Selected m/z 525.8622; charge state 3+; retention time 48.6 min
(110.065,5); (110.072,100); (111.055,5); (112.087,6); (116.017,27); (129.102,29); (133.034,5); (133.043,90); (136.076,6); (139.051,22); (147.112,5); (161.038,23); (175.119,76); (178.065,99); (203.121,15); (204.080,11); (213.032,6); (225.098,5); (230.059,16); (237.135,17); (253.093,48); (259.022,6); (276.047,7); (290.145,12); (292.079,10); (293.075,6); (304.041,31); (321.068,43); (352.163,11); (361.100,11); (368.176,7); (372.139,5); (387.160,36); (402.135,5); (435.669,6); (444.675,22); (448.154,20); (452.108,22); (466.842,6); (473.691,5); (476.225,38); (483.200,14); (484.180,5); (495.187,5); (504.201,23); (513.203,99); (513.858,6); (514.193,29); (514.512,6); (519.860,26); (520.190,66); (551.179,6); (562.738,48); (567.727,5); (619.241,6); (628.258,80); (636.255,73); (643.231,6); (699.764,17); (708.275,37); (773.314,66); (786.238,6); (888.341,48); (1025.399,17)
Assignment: C[+57.0215]C[+57.0215]MVHDHC[+57.0215]WDR (very high, 99%)
Modifications: carbamidomethylation on C1, carbamidomethylation on C2 and carbamidomethylation on C8 | Calculated monoisotopic mass: 1574.5635 Da | Precursor error: +0.8 ppm | Share of listed intensity explained: 73% | Backbone bonds with an ion: 10 of 10 | Source protein: Phospholipase A2-like central domain-containing protein (NEMVEDRAFT_v1g29089, A7RYD8) | Position in protein: 39-49 | Neutral mass: 1574.565 Da | Residues whose order the peaks leave open: none
Peak labels:
110.072	immonium H
112.087	immonium R-NH3
133.043	a1
175.119	y1
225.098	int HD-CO
237.135	int VH
253.093	int HD
290.145	y2
292.079	int C[+57.0215]M
293.075	a2
321.068	b2
352.163	int VHD
368.176	int MVH
387.160	y5 2+
402.135	b6 2+
435.669	y6-H2O 2+
444.675	y6 2+
452.108	b3
476.225	y3
483.200	int MVHD
504.201	y7-H2O 2+
513.203	y7 2+
519.860	prec-H2O 3+
520.190	prec-NH3 3+
551.179	b4
562.738	y8 2+
628.258	y9 2+
636.255	y4
699.764	y10-NH3 2+
708.275	y10 2+
773.314	y5
888.341	y6
1025.399	y7

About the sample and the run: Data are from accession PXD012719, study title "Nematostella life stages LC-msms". Source species: Nematostella vectensis. Protease: trypsin. Acquisition: HCD on Q Exactive.